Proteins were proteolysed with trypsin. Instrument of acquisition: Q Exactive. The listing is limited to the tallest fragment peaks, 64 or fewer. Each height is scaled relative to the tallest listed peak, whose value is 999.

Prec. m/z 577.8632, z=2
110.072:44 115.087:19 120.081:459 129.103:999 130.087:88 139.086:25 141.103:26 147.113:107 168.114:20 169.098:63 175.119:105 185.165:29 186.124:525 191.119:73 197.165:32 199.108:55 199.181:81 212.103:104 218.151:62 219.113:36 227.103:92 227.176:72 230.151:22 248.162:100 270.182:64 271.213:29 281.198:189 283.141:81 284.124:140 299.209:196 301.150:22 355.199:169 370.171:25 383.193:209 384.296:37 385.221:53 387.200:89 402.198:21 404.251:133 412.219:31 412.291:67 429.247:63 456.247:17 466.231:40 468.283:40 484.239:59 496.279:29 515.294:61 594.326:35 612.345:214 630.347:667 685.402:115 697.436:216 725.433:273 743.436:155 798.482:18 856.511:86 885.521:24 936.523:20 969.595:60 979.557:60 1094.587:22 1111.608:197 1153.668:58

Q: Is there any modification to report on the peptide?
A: The answer is no.

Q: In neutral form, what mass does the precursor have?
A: The m/z less the proton mass (1.00728), all multiplied by 2, is 1153.712 Da.

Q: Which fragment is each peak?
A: {"129.103": "y1-18", "630.347": "y6", "186.124": "b2", "612.345": "y6-18", "383.193": "internal PEGV", "299.209": "b3", "281.198": "b3-18", "743.436": "y7", "284.124": "internal PEG", "404.251": "y4", "147.113": "y1", "248.162": "y2", "227.103": "internal PE", "130.087": "y1-17", "856.511": "y8", "199.181": "internal II-28", "227.176": "internal II", "412.291": "b4", "169.098": "b2-17", "969.595": "y9", "484.239": "internal PEGVT", "199.108": "internal PE-28", "384.296": "a4", "271.213": "a3", "230.151": "y2-18", "168.114": "b2-18"}

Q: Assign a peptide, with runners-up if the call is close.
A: GKIIIPEGVTK, almost certain, 99%
Another precursor seems to contribute: FADGKTPESLGIKPDR, 3+, precursor 577.64. Ions: y1 175.119, b2 219.113, y3 387.200, y4 515.294, y6 685.402, y7 798.482, y8 885.521, y10 1111.608